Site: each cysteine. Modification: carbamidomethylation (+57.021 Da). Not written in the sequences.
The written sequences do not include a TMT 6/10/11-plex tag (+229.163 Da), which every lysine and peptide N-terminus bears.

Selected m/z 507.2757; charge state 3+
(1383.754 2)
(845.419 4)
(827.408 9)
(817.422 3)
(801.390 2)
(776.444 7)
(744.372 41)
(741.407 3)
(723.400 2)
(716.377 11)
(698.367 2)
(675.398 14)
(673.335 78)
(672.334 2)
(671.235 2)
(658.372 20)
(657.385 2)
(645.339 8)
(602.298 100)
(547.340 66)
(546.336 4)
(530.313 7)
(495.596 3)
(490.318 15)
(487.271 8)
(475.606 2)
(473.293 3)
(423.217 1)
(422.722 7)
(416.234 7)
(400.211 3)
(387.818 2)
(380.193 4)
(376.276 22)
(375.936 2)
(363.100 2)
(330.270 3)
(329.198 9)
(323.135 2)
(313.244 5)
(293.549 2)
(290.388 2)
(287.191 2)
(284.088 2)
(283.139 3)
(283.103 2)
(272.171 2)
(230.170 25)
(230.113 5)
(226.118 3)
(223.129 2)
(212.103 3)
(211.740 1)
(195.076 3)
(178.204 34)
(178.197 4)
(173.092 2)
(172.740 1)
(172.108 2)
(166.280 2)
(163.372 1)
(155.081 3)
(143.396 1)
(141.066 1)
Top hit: GEADAATQGNK (0.99)
Elemental formula: C57[13C]8H108N16[15N]2O23 | Theoretical neutral mass: 1518.8044 Da | Error: +0.6 ppm | Bonds covered: 10 of 10 | Organism: Mus musculus | Residues the ladder does not order: none
Fragment matches: 376.276 y1 +K, 490.318 y2 +N, 547.340 y3 +G, 675.398 y4 +Q, 776.444 y5 +T, 287.191 b1 +G, 416.234 b2 +E, 487.271 b3 +A, 602.298 b4 +D, 673.335 b5 +A, 744.372 b6 +A, 845.419 b7 +T, 473.293 y2-NH3, 530.313 y3-NH3, 657.385 y4-H2O, 658.372 y4-NH3, 827.408 b7-H2O, 645.339 a5, 716.377 a6, 817.422 a7, 155.081 AT-H2O internal, 173.092 AT internal, 212.103 TQ-H2O internal, 230.113 TQ internal, 230.170 tag ion

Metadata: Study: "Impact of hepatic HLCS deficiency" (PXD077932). Source species: Mus musculus. The sample: run type: fraction series; material: liver; genotype: Hlcs floxed; time: 24 h fasted; tmt mix: eGFP-injected control and iCre-injected Hlcs liver knockout; fraction: 12. Proteolysis: trypsin. Which instrument and fragmentation? Orbitrap Fusion Lumos and HCD.